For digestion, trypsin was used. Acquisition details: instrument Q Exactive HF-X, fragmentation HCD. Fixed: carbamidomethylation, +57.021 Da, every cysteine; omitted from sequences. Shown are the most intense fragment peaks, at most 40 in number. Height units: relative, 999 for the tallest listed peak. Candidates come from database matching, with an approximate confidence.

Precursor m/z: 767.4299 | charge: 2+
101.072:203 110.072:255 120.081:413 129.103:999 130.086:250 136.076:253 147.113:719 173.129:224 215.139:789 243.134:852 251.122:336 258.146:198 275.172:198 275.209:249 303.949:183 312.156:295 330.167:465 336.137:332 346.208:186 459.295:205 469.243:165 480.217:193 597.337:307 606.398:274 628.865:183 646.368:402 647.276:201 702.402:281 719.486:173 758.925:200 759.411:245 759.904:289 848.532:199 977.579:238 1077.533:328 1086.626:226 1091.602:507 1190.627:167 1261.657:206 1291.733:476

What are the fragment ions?
129.10 → y1-H2O
243.13 → b2
215.14 → a2
147.11 → y1
1091.60 → y9
1291.73 → y11
330.17 → b3
120.08 → Imm-F
646.37 → y11(2+)
312.16 → b3-H2O
606.40 → y5
130.09 → y1-NH3
275.21 → y2
977.58 → y8
758.93 → parent-NH3(2+)
848.53 → y7
719.49 → y6

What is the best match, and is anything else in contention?
IESLNEEIAFLKK
Posterior probability: 0.99

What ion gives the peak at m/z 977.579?
Peak at m/z 977.579, assigned y8: the last 8 residues (EEIAFLKK), charge 1+.

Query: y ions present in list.
y1, y2, y5, y6, y7, y8, y9 and y11.